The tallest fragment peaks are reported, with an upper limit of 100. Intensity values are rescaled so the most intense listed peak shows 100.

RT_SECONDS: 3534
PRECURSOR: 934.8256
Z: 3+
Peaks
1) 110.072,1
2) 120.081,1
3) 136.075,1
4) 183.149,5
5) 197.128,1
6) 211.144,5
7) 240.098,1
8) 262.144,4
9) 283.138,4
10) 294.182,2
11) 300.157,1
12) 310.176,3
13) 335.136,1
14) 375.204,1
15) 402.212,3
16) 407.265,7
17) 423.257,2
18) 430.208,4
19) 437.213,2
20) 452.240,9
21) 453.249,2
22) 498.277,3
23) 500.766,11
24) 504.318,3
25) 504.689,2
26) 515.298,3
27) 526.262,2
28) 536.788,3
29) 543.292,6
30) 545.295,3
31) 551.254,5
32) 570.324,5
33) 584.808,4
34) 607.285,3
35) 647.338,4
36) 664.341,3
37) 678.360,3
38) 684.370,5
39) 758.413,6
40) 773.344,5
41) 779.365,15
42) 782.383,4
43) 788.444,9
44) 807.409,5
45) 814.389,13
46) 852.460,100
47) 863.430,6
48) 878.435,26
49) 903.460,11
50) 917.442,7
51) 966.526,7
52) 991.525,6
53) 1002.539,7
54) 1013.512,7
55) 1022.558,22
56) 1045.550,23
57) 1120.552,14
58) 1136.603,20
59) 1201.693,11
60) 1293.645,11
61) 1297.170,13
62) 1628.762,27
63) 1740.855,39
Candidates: {"LPPPVLPFHDVSFGYNGLPANFLYK": "90%"}
Formula: C138H196N30O33; Precursor mass error: -1.1 ppm; Share of listed intensity explained: 37%; Backbone bonds with an ion: 9 of 24; From protein: ABC transporter domain-containing protein (PPAR00522_LOCUS490, A0A7S0UP19); Residues: 366-390; Precursor neutral mass: 2801.455 Da; Residues whose order the peaks leave open: L1-P2, P3-V5, L6-Y15, G17-L18, P19-A20, Y24-K25
Ion assignments: Imm-H (110.072), Imm-F (120.081), Imm-Y (136.075), a2 (183.149), b2 (211.144), int. PAN (283.138), int. PPV (294.182), y2 (310.176), int. GYN (335.136), int. NFL (375.204), int. PPVL (407.265), y3 (423.257), int. PANF (430.208), b5 (504.318), int. PANFL (543.292), y4 (570.324), y5 (684.370), y7 (852.460), y9 (1022.558), y10 (1136.603)

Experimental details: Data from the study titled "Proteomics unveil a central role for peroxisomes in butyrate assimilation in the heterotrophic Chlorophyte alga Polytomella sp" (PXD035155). Species sampled: Polytomella sp. SAG 198.80. Recorded for this sample: strain: SAG 198.80; material: cells; medium: HAP medium with acetate (1 gC/L); time: exponential growth phase. The proteins underwent trypsin digestion. Instrument | Q Exactive HF.